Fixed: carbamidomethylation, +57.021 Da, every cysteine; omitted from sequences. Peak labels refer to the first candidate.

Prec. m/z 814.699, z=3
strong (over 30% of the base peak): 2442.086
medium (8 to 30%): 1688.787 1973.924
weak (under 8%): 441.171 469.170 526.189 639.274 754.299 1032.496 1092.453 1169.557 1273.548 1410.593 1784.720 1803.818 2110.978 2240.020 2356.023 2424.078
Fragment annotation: 1032.496 (y(9)), 1169.557 (y(10)), 1688.787 (y(15)), 1803.818 (y(16)), 1973.924 (y(18)), 2110.978 (y(19)), 2240.020 (y(20)), 469.170 (b(4)), 526.189 (b(5)), 639.274 (b(6)), 754.299 (b(7)), 1410.593 (b(13)), 1092.453 (b(11)-H2O), 441.171 (a(4)), 2442.086 (precursor)
Call: SDEHGIDPTGTYHGDSDLQLER
Probability correct: 90%
Formula: C101H152N30O41
Calculated mass: 2441.0731 Da
Matched intensity: 94%
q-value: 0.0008
Residues the ladder does not order: S1-D2, P8-Y12, G14-R22

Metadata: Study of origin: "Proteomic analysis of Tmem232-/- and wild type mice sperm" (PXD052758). Biological source: Mus musculus. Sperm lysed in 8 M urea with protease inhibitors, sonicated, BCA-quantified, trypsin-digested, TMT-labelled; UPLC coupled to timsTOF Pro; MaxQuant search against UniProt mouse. Conditions of this sample: material: sperm from caudal epididymis; time: 8 weeks old; multiplexed genotypes: Tmem232 knockout and wild type. Protease: trypsin. Mass spectrometer used: timsTOF Pro. Peaks come from MaxQuant's processed lists, in which most multiply charged fragments are given as 1+.